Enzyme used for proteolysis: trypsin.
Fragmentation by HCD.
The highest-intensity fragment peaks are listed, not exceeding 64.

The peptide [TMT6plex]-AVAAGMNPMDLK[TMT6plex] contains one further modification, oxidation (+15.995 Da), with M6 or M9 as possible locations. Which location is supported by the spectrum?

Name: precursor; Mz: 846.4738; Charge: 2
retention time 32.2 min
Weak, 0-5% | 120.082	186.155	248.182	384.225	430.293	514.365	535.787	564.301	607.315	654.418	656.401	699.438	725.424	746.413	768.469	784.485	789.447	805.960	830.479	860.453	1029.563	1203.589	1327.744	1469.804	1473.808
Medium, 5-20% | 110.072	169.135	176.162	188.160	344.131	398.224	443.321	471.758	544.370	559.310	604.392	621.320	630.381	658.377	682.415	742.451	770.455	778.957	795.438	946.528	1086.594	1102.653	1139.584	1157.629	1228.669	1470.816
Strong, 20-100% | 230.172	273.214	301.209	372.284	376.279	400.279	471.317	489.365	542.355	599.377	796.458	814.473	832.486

Modification site M6, peptide [TMT6plex]-AVAAGM[Oxidation]NPMDLK[TMT6plex]. The ion evidence from b6 at 746.413, y5 at 832.486 and y6 at 946.528 matches a modified M6 and not a modification on M9.

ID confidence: high, 99%
Annotated peaks: {"whole tag": 230.17, "a1": 273.21, "b1": 301.21, "int(PMD)": 344.13, "a2": 372.28, "y1": 376.28, "b2": 400.28, "a3": 443.32, "b3": 471.32, "y2": 489.37, "b4": 542.36, "b5": 599.38, "y3": 604.39, "b6-CH4SO": 682.42, "b6": 746.41, "b7-CH4SO": 796.46, "y5-H2O": 814.47, "y5": 832.49, "b7": 860.45, "y6": 946.53, "y7-CH4SO": 1029.56, "y8-CH4SO": 1086.59, "b10-CH4SO": 1139.58, "y9-CH4SO": 1157.63, "b10": 1203.59, "y10-CH4SO": 1228.67, "y11-CH4SO": 1327.74}
Further peaks fit a co-eluting peptide: [TMT6plex]-SQNVHFQGNPVPVAGSFPAK[TMT6plex] (3+, m/z 847.14): y3 544.37, b3 559.31, b4 658.38, b5 795.44, y9 1102.65